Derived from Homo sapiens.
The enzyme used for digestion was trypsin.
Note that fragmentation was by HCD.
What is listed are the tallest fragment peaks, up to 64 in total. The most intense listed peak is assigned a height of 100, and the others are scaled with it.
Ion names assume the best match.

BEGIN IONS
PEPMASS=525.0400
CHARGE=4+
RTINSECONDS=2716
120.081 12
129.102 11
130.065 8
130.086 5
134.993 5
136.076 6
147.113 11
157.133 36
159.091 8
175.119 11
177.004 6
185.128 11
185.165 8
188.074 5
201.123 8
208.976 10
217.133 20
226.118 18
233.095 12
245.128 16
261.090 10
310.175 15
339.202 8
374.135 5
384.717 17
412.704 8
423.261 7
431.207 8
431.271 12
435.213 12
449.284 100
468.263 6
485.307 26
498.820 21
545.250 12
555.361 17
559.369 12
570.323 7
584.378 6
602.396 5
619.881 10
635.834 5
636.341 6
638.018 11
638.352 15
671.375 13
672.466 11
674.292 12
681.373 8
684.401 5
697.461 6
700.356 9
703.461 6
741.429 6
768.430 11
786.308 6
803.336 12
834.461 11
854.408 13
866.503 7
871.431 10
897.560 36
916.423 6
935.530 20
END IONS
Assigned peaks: 120.081 = F immonium, 157.133 = a2, 159.091 = W immonium, 175.119 = y1, 185.128 = b2, 217.133 = internal PF-CO, 226.118 = internal PQ, 245.128 = internal PF, 339.202 = internal PQI, 431.207 = internal PFW, 431.271 = y4, 449.284 = y8++, 498.820 = y9++, 545.250 = internal PFWN, 555.361 = y10++, 559.369 = y5, 619.881 = y11++, 638.018 = y16+++, 638.352 = y16+++ 13C, 674.292 = internal PFWNE, 684.401 = y12++, 741.429 = y13++, 803.336 = internal PFWNEE, 834.461 = y14++, 897.560 = y8
Rank 1: ALPFWNEEIVPQIKAGKR with an M+1 precursor, probability 60% or ALPFWN[Deamidated]EEIVPQIKAGKR, probability 30%
A deamidated peptide is hard to tell from a heavier isotope of the unmodified one.
From protein: Phosphoglycerate mutase 2 (PGAM2, P15259); Position in protein: 163-180; Measured neutral mass: 2096.131 Da (M+1 peak)